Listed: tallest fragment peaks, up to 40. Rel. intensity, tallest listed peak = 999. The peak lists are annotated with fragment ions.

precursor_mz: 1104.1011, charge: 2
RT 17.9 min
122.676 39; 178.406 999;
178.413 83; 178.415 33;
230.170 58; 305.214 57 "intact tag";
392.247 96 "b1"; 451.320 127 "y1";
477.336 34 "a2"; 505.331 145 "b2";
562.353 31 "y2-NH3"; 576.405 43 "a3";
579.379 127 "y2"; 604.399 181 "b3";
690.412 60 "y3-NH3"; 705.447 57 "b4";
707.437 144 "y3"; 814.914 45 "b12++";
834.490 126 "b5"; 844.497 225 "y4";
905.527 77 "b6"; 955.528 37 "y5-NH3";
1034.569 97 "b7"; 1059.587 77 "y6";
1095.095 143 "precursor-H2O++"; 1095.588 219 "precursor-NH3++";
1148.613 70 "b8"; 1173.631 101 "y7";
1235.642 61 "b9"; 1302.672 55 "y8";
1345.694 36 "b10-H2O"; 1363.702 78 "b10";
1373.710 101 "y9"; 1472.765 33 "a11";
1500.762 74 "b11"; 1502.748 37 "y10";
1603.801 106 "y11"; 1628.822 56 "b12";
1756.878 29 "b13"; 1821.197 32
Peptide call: (+304.21)-SLVTEAENSQHQQK(+304.21), probability 99%
Modifications: a TMTpro tag on the N-terminus and a TMTpro tag on K14
Molecular formula: C81[13C]14H157N23[15N]4O32
Theoretical neutral mass: 2206.1839 Da
Error: +1.7 ppm
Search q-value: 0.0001
From protein: Protein 4.1 (EPB41, P11171)
Position in protein: 6-19
Order taken from the database: none

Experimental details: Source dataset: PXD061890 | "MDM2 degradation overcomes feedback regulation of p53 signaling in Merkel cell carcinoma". The biological material was derived from Homo sapiens. Cleavage enzyme: trypsin. Instrument: Orbitrap Fusion Lumos; fragmentation: HCD.